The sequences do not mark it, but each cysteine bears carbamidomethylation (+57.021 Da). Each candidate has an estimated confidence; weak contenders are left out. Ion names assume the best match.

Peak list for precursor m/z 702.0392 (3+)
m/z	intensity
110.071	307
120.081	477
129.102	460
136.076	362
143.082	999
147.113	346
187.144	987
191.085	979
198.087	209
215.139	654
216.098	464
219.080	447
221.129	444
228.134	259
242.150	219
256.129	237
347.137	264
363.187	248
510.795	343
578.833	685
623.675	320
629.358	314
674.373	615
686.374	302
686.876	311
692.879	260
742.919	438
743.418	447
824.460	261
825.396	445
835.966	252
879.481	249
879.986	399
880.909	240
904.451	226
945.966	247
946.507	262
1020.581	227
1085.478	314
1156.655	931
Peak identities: y1-18 129.10 | y1 147.11 | a2 191.09 | b2 219.08 | b3 347.14 | y3 363.19 | y11(2+) 578.83 | y12(2+) 629.36 | y6 674.37 | y13(2+) 686.37 | y13(2+)+i 686.88 | y14(2+) 742.92 | y14(2+)+i 743.42 | y16(2+) 835.97 | y17(2+) 879.48 | y17(2+)+i 879.99 | y9 946.51 | y11 1156.66
ID: SMQSSVLNTPLSGKPTISEK
ID confidence: very high, 99%
Runners-up: none
Modifications: none
Chemical formula: C89H154N24O32S
Source protein: Concanavalin A-like lectin/glucanase, subgroup (A0A0F7SQ50)
Protein positions: 114-133
Taxon: Phaffia rhodozyma
Neutral mass: 2103.096 Da

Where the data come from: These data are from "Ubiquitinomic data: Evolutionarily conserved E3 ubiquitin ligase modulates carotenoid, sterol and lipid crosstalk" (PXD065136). The sample under study is from Phaffia rhodozyma. Proteins were extracted from 12 h cultures in urea buffer, alkylated with iodoacetamide, digested with trypsin and desalted on C18. K-ε-GG peptides were enriched by antibody. Analysis used nanoLC C18 on a Q Exactive HF-X in positive mode, DDA top20 with HCD. Sample conditions: strain: CBS 6938; genotype: wild type; material: cells; time: 12 h culture; extract: K-ε-GG ubiquitin remnant peptide enrichment. The protease here was trypsin. MS2 spectra: HCD, acquired on Q Exactive HF-X.